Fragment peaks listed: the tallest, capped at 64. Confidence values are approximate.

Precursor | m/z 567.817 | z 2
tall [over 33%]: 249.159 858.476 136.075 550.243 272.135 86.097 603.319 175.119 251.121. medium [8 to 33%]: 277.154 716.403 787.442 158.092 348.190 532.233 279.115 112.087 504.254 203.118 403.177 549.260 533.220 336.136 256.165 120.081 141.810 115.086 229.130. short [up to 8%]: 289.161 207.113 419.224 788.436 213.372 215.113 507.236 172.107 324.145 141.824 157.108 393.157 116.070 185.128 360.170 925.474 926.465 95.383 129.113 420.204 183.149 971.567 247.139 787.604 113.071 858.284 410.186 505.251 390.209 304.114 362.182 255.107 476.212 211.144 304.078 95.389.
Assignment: YIAAIVNNTR
Certainty: 98%
Modified residues: none
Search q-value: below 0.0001
Neutral mass: 1133.619 Da
Residues whose order the peaks leave open: N8-T9
Peaks accounted for: 249.159 -> a2; 858.476 -> y8; 136.075 -> imm(Y); 86.097 -> imm(L/I); 603.319 -> y5; 175.119 -> y1; 277.154 -> b2; 716.403 -> y6; 787.442 -> y7; 158.092 -> y1-NH3; 348.190 -> b3; 112.087 -> imm(R-NH3); 504.254 -> y4; 256.165 -> internal-IAA; 419.224 -> b4; 157.108 -> y1-H2O; 185.128 -> internal-IA; 129.113 -> imm(R); 971.567 -> y9; 390.209 -> y3

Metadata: Species: Maribacter sp. MAR_2009_72. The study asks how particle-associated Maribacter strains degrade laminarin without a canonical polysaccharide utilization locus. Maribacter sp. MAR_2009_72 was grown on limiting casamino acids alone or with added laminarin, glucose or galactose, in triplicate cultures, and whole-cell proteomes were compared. Sample conditions: strain: MAR_2009_72 (DSM 29384); material: cells; medium: HaHa_100V with 0.3 g/L casamino acids; treatment: galactose; dose: 2 g/L; time: harvest at OD600 0.25. The proteins had been digested by trypsin. Run on Q Exactive HF, fragmented with HCD.